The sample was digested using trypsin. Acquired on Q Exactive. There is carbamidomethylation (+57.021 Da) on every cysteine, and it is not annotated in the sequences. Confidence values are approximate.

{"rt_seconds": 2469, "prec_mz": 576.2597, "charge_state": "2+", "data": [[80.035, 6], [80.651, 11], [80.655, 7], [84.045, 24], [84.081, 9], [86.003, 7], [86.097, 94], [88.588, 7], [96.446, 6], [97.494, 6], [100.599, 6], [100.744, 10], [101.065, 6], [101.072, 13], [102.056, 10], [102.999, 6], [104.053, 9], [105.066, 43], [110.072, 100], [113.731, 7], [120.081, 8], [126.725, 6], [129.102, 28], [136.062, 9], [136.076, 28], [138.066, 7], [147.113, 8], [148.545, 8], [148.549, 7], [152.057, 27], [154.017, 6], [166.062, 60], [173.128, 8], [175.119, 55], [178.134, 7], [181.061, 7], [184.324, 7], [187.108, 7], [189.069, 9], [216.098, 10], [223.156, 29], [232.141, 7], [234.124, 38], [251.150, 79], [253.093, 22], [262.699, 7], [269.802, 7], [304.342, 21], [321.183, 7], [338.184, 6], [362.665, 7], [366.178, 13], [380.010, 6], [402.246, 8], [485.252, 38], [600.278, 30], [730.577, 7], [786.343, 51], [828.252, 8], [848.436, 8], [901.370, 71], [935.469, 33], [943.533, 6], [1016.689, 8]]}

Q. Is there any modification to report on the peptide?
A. Modifications to report: none.

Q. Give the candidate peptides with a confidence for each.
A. LHDADDFYR
ID confidence: 99%

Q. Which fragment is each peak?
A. 86.097 immonium L/I; 110.072 immonium H; 120.081 immonium F; 136.076 immonium Y; 175.119 y1; 223.156 a2; 251.150 b2; 253.093 int. HD; 338.184 y2; 366.178 b3; 485.252 y3; 600.278 y4; 786.343 y6; 901.370 y7